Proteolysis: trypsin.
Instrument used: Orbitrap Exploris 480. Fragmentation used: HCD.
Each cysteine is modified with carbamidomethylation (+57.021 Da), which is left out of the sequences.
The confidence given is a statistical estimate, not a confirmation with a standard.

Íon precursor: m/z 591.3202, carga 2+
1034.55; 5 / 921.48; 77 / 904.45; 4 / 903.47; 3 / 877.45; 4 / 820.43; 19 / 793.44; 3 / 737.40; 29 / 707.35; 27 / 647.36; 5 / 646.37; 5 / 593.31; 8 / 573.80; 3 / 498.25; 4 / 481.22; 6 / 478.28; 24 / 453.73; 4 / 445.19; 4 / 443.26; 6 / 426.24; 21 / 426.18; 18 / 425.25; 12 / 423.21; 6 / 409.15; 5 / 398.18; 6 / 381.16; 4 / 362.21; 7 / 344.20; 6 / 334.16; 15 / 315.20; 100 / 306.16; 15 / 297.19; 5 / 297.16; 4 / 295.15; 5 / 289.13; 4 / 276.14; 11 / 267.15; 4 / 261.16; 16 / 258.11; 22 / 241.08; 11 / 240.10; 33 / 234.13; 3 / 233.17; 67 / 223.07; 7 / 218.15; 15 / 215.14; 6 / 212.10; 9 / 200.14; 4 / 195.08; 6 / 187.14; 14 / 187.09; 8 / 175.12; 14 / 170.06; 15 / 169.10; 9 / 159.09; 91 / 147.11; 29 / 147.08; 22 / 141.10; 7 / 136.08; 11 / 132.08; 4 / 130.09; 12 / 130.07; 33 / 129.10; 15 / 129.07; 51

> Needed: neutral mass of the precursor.
1180.626 Da; that is (m/z − 1.00728) times 2.

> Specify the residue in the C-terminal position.
R, arginine.

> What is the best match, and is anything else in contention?
FITLNDGFVR
Certainty: 0.99

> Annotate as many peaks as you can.
175.12 y1 | 233.17 a2 | 261.16 b2 | 297.16 y5++ | 344.20 b3-H2O | 362.21 b3 | 478.28 y4 | 593.31 y5 | 707.35 y6 | 820.43 y7 | 903.47 y8-H2O | 904.45 y8-NH3 | 921.48 y8